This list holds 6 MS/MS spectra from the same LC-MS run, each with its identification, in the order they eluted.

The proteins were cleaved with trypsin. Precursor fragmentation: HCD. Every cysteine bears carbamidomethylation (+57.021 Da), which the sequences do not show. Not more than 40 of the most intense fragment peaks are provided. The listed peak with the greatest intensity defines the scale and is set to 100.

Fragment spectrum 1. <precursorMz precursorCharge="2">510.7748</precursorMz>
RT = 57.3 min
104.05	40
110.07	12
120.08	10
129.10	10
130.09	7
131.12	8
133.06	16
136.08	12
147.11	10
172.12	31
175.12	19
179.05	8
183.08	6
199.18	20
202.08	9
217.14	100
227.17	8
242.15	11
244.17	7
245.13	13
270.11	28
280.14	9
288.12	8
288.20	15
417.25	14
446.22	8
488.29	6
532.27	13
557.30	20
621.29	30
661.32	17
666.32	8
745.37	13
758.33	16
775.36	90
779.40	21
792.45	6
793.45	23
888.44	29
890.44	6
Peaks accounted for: 104.05 is imm M | 129.10 is y1-H2O+ | 130.09 is y1-NH3+ | 147.11 is y1+ | 242.15 is b2+ | 666.32 is y6+ | 779.40 is y7+ | 890.44 is y8-NH3+
Sequence: IQLGETTMK (90%)

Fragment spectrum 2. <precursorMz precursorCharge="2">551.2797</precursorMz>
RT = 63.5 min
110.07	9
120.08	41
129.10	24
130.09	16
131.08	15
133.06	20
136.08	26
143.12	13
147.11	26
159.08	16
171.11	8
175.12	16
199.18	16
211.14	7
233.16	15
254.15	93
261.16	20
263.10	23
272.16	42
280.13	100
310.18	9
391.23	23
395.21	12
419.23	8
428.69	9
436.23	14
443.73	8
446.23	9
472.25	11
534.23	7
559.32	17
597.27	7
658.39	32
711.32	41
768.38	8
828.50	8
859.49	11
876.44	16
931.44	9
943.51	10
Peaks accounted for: 129.10 is y1-H2O+ | 130.09 is y1-NH3+ | 136.08 is imm Y | 143.12 is a2+ | 147.11 is y1+ | 171.11 is b2+ | 310.18 is y2+ | 768.38 is y6+ | 931.44 is y7+
Sequence: VAYTEIDYK (90%)

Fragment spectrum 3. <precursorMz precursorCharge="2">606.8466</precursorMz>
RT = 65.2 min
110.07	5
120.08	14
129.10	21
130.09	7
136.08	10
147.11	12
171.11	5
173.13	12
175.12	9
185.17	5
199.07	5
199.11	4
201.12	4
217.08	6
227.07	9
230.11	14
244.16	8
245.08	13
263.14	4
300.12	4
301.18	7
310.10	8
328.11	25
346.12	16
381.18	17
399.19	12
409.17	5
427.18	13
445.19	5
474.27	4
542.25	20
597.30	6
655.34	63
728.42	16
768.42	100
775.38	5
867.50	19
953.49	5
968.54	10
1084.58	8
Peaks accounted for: 129.10 is y1-H2O+ | 130.09 is y1-NH3+ | 147.11 is y1+ | 728.42 is y6+ | 953.49 is b8+ | 1084.58 is y9+
Sequence: KDQIPEELLK (90%)

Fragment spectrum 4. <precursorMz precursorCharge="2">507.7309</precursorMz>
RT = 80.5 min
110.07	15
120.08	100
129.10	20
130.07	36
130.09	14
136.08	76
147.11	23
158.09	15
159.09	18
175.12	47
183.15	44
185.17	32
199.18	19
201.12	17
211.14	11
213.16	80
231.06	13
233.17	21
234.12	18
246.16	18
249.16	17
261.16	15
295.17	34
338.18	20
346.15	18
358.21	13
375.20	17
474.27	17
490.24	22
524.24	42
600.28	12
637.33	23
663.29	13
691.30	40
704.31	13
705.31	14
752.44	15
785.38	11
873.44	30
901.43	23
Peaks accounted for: 120.08 is imm F | 136.08 is imm Y | 158.09 is y1-NH3+ | 175.12 is y1+ | 231.06 is b2+ | 338.18 is y2+ | 524.24 is y4+ | 637.33 is y5+
Sequence: DDFLGEYR (99%)

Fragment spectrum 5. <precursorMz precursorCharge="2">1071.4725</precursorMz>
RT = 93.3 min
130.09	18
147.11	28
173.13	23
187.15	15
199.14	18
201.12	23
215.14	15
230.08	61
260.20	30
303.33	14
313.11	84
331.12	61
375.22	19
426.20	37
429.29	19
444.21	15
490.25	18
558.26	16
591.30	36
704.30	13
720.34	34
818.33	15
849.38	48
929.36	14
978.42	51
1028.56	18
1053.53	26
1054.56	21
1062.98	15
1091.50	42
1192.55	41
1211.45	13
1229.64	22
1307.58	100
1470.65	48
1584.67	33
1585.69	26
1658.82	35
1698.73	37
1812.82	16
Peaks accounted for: 130.09 is y1-NH3+ | 147.11 is y1+ | 187.15 is internal-TL-CO | 215.14 is internal-TL | 230.08 is b2+ | 260.20 is y2+ | 313.11 is b3-H2O+ | 331.12 is b3+ | 375.22 is y3+ | 426.20 is b4-H2O+ | 444.21 is b4+ | 490.25 is y4+ | 558.26 is b5+ | 591.30 is y5+ | 720.34 is y6+ | 818.33 is b7-NH3+ | 849.38 is y7+ | 978.42 is y8+ | 1062.98 is parent-NH3++ | 1091.50 is y9+ | 1192.55 is y10+ | 1307.58 is y11+ | 1470.65 is y12+ | 1584.67 is y13+ | 1698.73 is y14+
Sequence: NDTLNNYDTLEEETDDLK (99%)

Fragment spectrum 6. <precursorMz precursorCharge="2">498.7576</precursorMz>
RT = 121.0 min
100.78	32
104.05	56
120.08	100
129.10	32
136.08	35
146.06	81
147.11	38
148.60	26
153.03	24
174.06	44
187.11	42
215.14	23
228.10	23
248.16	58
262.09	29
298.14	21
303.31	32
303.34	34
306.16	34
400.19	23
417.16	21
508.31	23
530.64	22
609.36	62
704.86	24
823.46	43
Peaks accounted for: 104.05 is imm M | 120.08 is imm F | 129.10 is y1-H2O+ | 146.06 is a1+ | 147.11 is y1+ | 174.06 is b1+ | 215.14 is internal-LT | 248.16 is y2+ | 508.31 is y4+ | 609.36 is y5+ | 823.46 is y7+
Sequence: [+42.0106]-MDVTFLTK (99%)